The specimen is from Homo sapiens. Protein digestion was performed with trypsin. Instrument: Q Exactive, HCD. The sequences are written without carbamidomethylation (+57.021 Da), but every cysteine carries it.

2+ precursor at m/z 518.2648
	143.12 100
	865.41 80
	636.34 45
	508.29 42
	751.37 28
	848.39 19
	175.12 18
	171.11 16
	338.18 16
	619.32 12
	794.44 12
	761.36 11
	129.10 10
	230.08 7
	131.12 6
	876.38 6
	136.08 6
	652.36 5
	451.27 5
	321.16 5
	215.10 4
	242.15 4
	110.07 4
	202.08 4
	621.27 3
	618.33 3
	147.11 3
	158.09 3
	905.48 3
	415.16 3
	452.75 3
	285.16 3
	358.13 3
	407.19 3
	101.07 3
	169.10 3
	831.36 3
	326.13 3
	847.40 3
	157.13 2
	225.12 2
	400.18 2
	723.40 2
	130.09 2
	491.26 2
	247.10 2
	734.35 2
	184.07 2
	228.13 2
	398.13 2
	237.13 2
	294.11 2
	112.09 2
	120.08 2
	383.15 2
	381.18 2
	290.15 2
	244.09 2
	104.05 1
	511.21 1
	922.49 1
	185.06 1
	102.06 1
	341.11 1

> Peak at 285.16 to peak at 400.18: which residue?
The spacing comes out at 115.02. That corresponds to aspartate (D), residue mass 115.03.

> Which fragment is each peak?
175.12 (y1+); 338.18 (y2+); 451.27 (y3+); 508.29 (y4+); 636.34 (y5+); 751.37 (y6+); 865.41 (y7+); 171.11 (b2+); 285.16 (b3+); 400.18 (b4+); 158.09 (y1-NH3+); 321.16 (y2-NH3+); 491.26 (y4-NH3+); 619.32 (y5-NH3+); 734.35 (y6-NH3+); 847.40 (y7-H2O+); 848.39 (y7-NH3+); 383.15 (b4-NH3+); 511.21 (b5-NH3+); 143.12 (a2+); 202.08 (ND-CO internal); 228.13 (IN internal); 230.08 (ND internal); 244.09 (DQ internal); 358.13 (NDQ internal); 415.16 (NDQG internal); 101.07 (Imm-Q); 112.09 (Imm-R-NH3); 136.08 (Imm-Y)

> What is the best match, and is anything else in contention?
GINDQGLYR - 99%